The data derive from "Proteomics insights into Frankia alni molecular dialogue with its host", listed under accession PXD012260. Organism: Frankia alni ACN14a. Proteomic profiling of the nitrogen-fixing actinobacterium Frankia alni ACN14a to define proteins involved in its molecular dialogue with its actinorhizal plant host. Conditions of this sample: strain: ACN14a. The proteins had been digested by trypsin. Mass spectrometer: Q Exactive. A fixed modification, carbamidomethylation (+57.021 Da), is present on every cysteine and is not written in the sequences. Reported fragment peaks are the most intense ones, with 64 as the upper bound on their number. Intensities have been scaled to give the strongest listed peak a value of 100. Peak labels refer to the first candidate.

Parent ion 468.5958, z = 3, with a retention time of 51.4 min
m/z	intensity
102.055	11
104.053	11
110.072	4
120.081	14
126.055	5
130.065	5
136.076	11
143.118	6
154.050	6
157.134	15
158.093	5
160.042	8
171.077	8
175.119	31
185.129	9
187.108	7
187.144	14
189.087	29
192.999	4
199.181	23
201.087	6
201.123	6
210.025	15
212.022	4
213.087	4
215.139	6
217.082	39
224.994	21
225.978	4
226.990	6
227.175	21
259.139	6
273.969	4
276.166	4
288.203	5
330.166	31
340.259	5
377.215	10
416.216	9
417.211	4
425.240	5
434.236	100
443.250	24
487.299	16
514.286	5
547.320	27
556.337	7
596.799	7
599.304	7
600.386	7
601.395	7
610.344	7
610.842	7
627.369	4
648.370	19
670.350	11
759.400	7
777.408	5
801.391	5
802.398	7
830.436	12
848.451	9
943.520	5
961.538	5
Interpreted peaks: y1 = 175.119; y2 = 276.166; y3 = 377.215; y4 = 434.236; y5 = 547.320; y6 = 648.370; y7 = 777.408; y8 = 848.451; y9 = 961.538; b2 = 217.082; b3 = 330.166; b4 = 443.250; b5 = 556.337; b6 = 627.369; y1-NH3 = 158.093; y2-NH3 = 259.139; y4-NH3 = 417.211; y7-H2O = 759.400; y8-H2O = 830.436; y8-NH3^2 = 416.216; y9-H2O = 943.520; b4-H2O = 425.240; a2 = 189.087; internal IA-CO = 157.134; internal IA = 185.129; internal TL-CO = 187.144; internal IL-CO = 199.181; internal AE = 201.087; internal TL = 215.139; internal IL = 227.175; internal ILI = 340.259; immonium E = 102.055
First choice: SEILIAETLGTTR (prob. 99%)
Molecular formula: C60H106N16O22 | Bond coverage: 11 of 12 | Organism: Frankia alni | Neutral mass: 1402.766 Da | Specificity: one end was not made by the enzyme